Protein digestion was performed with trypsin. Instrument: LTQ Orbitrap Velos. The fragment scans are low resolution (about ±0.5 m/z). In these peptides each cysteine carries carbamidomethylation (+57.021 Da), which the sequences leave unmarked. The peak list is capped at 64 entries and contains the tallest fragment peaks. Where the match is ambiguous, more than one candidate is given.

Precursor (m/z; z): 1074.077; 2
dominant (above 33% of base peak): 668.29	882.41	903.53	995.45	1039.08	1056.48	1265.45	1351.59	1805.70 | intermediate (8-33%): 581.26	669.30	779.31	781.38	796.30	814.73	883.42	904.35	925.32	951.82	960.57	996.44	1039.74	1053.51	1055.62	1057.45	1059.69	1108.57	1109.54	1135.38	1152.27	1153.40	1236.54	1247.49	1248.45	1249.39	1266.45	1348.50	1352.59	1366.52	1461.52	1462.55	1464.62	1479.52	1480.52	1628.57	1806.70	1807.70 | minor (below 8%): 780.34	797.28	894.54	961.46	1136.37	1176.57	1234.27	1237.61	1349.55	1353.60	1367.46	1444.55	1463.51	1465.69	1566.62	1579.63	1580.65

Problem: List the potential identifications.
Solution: {"NLNPEDIDQLITISGMVIR(+6.02)": "almost certain, 99%"}

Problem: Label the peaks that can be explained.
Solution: 581.26 y5, 668.29 y6, 781.38 y7, 882.41 y8, 995.45 y9, 1108.57 y10, 1236.54 y11, 1351.59 y12, 1464.62 y13, 1579.63 y14, 1805.70 y16, 903.53 y16^2, 960.57 y17^2, 796.30 b7, 1039.08 b9, 1152.27 b10, 1265.45 b11, 1366.52 b12, 1479.52 b13, 1566.62 b14, 779.31 b7-NH3, 1135.38 b10-NH3, 1247.49 b11-H2O, 1248.45 b11-NH3, 1348.50 b12-H2O, 1461.52 b13-H2O, 669.30 y6 isotope, 780.34 b7-NH3 isotope, 797.28 b7 isotope, 883.42 y8 isotope, 996.44 y9 isotope, 1109.54 y10 isotope, 1136.37 b10-NH3 isotope, 1153.40 b10 isotope, 1237.61 y11 isotope, 1249.39 b11-NH3 isotope, 1266.45 b11 isotope, 1352.59 y12 isotope, 1367.46 b12 isotope, 1465.69 y13 isotope, 1480.52 b13 isotope, 1580.65 y14 isotope, 1806.70 y16 isotope

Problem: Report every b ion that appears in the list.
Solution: b7, b9, b10, b11, b12, b13 and b14.

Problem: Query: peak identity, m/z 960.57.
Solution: It is y17^2 at m/z 960.57: the last 17 residues (NPEDIDQLITISGMVIR), charge 2+.